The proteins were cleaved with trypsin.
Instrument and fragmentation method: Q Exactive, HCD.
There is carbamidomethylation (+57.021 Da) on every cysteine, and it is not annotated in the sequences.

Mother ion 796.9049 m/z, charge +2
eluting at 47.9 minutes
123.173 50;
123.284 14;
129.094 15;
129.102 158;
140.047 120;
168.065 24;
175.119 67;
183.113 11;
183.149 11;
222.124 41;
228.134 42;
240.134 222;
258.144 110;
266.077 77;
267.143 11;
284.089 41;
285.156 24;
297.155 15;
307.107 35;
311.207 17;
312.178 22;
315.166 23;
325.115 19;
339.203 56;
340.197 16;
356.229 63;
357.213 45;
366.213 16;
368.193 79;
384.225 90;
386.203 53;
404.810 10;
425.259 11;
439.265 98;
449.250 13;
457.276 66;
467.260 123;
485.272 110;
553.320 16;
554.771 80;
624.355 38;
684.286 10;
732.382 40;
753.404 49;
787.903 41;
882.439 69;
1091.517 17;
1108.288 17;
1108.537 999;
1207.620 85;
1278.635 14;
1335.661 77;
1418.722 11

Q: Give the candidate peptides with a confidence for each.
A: EKGAVPEEEAQIHR
Match confidence: 99%

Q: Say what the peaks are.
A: 175.119 y1, 312.178 y2, 425.259 y3, 553.320 y4, 624.355 y5, 753.404 y6, 882.439 y7, 1108.537 y9, 554.771 y9++, 1278.635 y11, 1335.661 y12, 732.382 y13++, 258.144 b2, 315.166 b3, 386.203 b4, 485.272 b5, 1091.517 y9-NH3, 240.134 b2-H2O, 297.155 b3-H2O, 368.193 b4-H2O, 467.260 b5-H2O, 457.276 a5, 787.903 parent-H2O++, 228.134 GAV internal, 356.229 KGAV internal, 684.286 PEEEAQ internal